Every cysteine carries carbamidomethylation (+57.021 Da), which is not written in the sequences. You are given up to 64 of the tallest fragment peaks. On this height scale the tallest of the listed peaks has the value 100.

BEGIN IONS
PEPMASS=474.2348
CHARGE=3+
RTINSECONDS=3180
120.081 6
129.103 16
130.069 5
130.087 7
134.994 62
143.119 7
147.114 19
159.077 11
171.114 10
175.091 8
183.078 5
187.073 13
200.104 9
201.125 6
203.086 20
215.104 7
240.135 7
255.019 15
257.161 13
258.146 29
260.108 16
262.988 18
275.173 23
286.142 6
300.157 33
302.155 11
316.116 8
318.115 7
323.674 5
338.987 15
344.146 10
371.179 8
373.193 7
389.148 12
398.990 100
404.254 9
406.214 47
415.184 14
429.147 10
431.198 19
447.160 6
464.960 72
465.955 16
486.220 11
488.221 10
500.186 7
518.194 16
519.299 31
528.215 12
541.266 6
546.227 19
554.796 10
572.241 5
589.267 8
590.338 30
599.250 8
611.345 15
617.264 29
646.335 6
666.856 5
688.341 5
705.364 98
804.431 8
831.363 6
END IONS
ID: MAVQ(+0.98)DAVDALMQK, 99%
PTMs: deamidation on Q4
Monoisotopic mass: 1419.6738 Da
Explained intensity: 50%
From protein: Ran GTPase-activating protein 1 (RANGAP1, P46060)
Protein positions: 488-500
Taxon: Homo sapiens
Precursor neutral mass: 1419.683 Da
Peak annotations: y1 = 147.114, y2 = 275.173, y3 = 406.214, y4 = 519.299, y5 = 590.338, y6 = 705.364, y7 = 804.431, b2 = 203.086, b3 = 302.155, b4 = 431.198, b5 = 546.227, b6 = 617.264, b8 = 831.363, y1-H2O = 129.103, y1-NH3 = 130.087, y2-H2O = 257.161, y2-NH3 = 258.146, y6-NH3 = 688.341, b5-H2O = 528.215, b6-H2O = 599.250, a2 = 175.091, a6 = 589.267, internal DAV = 286.142, internal AVQ(+0.98) = 300.157, internal Q(+0.98)DA = 316.116, internal VQ(+0.98)D = 344.146, internal LMQ = 373.193, internal AVQ(+0.98)D = 415.184

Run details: Species: Homo sapiens. For digestion, trypsin was used. Frag. method: HCD.